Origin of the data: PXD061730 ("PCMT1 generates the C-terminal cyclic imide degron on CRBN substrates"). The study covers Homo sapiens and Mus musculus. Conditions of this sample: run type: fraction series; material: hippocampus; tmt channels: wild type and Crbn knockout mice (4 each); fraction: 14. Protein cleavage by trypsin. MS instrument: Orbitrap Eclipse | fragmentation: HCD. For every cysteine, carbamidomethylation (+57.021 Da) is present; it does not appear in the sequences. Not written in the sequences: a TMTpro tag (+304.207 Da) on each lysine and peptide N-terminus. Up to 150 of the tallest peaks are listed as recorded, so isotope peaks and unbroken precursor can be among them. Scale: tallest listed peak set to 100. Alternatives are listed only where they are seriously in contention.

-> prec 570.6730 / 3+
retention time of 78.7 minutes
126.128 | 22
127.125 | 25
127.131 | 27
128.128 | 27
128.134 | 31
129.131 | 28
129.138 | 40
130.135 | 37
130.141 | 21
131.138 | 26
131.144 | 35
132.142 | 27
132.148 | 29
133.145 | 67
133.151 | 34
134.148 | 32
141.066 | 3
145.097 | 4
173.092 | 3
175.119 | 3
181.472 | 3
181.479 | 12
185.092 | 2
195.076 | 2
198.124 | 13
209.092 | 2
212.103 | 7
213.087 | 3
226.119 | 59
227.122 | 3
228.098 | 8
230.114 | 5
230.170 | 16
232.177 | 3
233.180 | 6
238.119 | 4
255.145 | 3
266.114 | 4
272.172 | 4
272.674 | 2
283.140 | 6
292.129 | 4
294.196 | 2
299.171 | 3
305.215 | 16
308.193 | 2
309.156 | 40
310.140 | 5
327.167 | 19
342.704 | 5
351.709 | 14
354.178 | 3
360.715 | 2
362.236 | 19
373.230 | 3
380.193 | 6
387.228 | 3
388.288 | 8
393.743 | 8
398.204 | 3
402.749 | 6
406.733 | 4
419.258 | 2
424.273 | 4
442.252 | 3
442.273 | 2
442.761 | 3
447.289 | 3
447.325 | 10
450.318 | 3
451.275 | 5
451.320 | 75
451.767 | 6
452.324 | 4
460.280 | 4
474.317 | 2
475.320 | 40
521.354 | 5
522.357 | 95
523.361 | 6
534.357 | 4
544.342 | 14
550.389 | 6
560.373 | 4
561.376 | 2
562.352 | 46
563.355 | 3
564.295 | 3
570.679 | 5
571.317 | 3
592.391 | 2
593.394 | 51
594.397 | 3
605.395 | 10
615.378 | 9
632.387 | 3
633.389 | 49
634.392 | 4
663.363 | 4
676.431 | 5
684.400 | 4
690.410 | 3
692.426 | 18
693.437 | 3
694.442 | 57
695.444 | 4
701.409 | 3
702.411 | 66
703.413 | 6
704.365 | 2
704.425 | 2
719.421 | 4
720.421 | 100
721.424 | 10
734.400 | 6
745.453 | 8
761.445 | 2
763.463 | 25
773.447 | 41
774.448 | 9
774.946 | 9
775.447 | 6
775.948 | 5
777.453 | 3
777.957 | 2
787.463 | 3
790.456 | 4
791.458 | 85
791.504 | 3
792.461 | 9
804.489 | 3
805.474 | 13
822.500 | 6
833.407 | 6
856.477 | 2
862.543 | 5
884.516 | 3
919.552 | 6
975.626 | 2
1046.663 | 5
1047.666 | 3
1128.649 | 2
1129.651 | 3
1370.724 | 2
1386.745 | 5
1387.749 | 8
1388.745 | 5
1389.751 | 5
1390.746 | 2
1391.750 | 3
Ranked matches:
* GLSASAPQTAAK - 0.99
Chemical formula: C62[13C]14H130N16[15N]4O23; Calculated monoisotopic mass: 1708.9969 Da; Precursor error: +0.2 ppm; Bonds covered: 11 of 11; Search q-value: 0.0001; Precursor neutral mass: 1708.997 Da; Order taken from the database: none
Marked peaks:
mz,ion
451.320,y1+
522.357,y2+
593.394,y3+
694.442,y4+
822.500,y5+
919.552,y6+
460.280,y6++
362.236,b1+
475.320,b2+
562.352,b3+
633.389,b4+
720.421,b5+
791.458,b6+
676.431,y4-H2O+
804.489,y5-H2O+
805.474,y5-NH3+
402.749,y5-H2O++
451.275,y6-H2O++
451.767,y6-NH3++
544.342,b3-H2O+
615.378,b4-H2O+
702.411,b5-H2O+
773.447,b6-H2O+
447.325,a2+
534.357,a3+
605.395,a4+
692.426,a5+
763.463,a6+
145.097,int TA-CO
173.092,int TA
198.124,int PQ-CO
212.103,int QT-H2O
226.119,int PQ
230.114,int QT
309.156,int PQT-H2O
327.167,int PQT
398.204,int APQT
305.215,tag ion
126.128,reporter
127.125,reporter
127.131,reporter
128.128,reporter
128.134,reporter
129.131,reporter
129.138,reporter
130.135,reporter
130.141,reporter
131.138,reporter
131.144,reporter
132.142,reporter
132.148,reporter
133.145,reporter
133.151,reporter
134.148,reporter
227.122,int PQ isotope
452.324,y1+ isotope
523.361,y2+ isotope
563.355,b3+ isotope
594.397,y3+ isotope
634.392,b4+ isotope
695.444,y4+ isotope
703.413,b5-H2O+ isotope
721.424,b5+ isotope
774.448,b6-H2O+ isotope
775.447,b6-H2O+ 2nd isotope
792.461,b6+ isotope
Likely also present: DGSVAIASKPR (3+, m/z 570.34): y1+ 175.119, y2+ 272.172, b3+ 564.295, b4+ 663.363, b5+ 734.400, y4+ 791.504, y5+ 862.543, y6+ 975.626, y7+ 1046.663